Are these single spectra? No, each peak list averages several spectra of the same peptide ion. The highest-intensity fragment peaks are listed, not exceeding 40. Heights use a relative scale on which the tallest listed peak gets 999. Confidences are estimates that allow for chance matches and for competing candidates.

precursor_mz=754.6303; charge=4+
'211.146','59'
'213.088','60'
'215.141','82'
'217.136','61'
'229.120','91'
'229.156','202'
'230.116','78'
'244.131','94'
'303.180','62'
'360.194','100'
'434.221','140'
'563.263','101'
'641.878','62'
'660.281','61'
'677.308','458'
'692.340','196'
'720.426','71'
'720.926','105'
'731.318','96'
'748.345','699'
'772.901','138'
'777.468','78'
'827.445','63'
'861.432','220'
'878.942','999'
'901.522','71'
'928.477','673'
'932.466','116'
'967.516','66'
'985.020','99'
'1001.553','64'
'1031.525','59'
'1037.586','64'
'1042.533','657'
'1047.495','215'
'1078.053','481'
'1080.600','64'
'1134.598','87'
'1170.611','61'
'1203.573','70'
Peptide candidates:
1. AELFLRWDRDELPDVIDALANEMQR [secure, 99%]
Modified residues: none | Elemental formula: C132H207N37O42S | Calculated mass: 3014.4920 Da | Matched intensity: 77% | Bonds covered: 11 of 24
Identified fragments:
'211.146','59' "internal LP"
'213.088','60' "internal PD"
'215.141','82' "?"
'217.136','61' "?"
'229.120','91' "internal ID"
'229.156','202' "?"
'230.116','78' "?"
'244.131','94' "?"
'303.180','62' "y2"
'360.194','100' "?"
'434.221','140' "y3"
'563.263','101' "y4"
'641.878','62' "?"
'660.281','61' "y5-NH3"
'677.308','458' "y5"
'692.340','196' "?"
'720.426','71' "?"
'720.926','105' "?"
'731.318','96' "y6-NH3"
'748.345','699' "y6"
'772.901','138' "b12 2+"
'777.468','78' "?"
'827.445','63' "?"
'861.432','220' "y7"
'878.942','999' "b14 2+"
'901.522','71' "?"
'928.477','673' "b15 2+"
'932.466','116' "y8"
'967.516','66' "?"
'985.020','99' "b16 2+"
'1001.553','64' "?"
'1031.525','59' "?"
'1037.586','64' "?"
'1042.533','657' "b17 2+"
'1047.495','215' "y9"
'1078.053','481' "b18 2+"
'1080.600','64' "?"
'1134.598','87' "b19 2+"
'1170.611','61' "b9-NH3"
'1203.573','70' "?"

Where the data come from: The sample comes from Escherichia coli. Peptide fragmentation: HCD.